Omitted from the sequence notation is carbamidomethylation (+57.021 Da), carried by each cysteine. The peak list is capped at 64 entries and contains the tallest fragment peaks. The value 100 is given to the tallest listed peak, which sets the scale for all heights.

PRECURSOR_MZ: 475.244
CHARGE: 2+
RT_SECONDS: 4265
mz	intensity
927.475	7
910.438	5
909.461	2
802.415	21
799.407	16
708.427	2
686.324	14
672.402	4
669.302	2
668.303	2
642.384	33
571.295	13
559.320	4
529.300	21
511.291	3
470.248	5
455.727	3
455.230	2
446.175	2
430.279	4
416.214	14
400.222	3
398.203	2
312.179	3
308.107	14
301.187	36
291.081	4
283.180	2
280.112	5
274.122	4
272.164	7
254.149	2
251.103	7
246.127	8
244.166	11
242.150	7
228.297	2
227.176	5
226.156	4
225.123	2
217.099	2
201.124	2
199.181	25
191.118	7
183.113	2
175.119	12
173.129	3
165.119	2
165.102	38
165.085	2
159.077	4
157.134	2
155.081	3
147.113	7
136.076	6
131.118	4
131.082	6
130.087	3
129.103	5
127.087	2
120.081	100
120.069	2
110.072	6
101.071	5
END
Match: FCIIDGPK
Conf.: very strong, 99%
Could also be: n/a
Mods: only the fixed ones
Theoretical neutral mass: 948.4739 Da
Matched intensity: 59%
Bonds covered: 7 of 7
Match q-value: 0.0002
Neutral mass: 948.473 Da
Order taken from the database: none
Interpreted peaks:
120.081	imm. F
127.087	internal-GP-CO
129.103	y1-H2O
130.087	y1-NH3
147.113	y1
155.081	internal-GP
199.181	internal-II-CO
226.156	y2-H2O
227.176	internal-II
244.166	y2
246.127	internal-CI-CO
274.122	internal-CI
280.112	a2
301.187	y3
308.107	b2
398.203	y4-H2O
416.214	y4
511.291	y5-H2O
529.300	y5
642.384	y6
802.415	y7

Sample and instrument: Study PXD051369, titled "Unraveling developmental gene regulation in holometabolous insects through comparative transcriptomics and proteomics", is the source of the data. Material from Bombyx mori was analysed. Sample conditions: material: whole animal; time: egg, freshly laid (white); stage: egg. Peptides were generated by digestion with trypsin. Fragment spectra were generated by HCD and measured on Orbitrap Exploris 480.